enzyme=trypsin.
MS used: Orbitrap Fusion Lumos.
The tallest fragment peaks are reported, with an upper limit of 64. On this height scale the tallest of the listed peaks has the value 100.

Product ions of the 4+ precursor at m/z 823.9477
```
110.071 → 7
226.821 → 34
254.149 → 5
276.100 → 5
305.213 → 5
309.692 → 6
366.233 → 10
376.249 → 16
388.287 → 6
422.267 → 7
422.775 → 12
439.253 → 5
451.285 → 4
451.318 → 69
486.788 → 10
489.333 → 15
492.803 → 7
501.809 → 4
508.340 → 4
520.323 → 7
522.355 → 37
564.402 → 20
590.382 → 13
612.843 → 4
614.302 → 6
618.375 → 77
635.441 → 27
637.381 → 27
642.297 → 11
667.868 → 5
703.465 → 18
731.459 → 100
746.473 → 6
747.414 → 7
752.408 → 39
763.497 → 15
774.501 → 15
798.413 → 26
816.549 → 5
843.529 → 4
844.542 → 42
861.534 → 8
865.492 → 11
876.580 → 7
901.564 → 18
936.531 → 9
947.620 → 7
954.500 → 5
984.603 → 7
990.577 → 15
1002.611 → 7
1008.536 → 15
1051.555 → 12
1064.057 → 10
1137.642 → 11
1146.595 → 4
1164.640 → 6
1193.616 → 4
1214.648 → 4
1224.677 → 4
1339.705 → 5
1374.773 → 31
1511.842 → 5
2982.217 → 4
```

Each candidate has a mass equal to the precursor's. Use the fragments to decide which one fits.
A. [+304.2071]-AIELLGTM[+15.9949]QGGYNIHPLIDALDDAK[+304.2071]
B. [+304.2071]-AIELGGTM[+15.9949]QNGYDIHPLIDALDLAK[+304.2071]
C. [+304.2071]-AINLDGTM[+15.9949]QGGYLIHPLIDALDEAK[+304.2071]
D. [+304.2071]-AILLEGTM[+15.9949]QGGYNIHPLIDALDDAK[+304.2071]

Option A.

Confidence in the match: 0.99
Fragment matches:
110.071  Imm-H
276.100  int M[+15.9949]Q
305.213  tag ion
376.249  b1
439.253  int PLID
451.318  y1
489.333  b2
522.355  y2
590.382  a3
618.375  b3
637.381  y3
703.465  a4
731.459  b4
747.414  y11-H2O²⁺
752.408  y4
816.549  a5
844.542  b5
865.492  y5
901.564  b6
936.531  y6
984.603  b7-H2O
1002.611  b7
1008.536  b16²⁺
1051.555  y7
1064.057  y17-NH3²⁺
1164.640  y8
1214.648  b20²⁺
1374.773  y10
1511.842  y11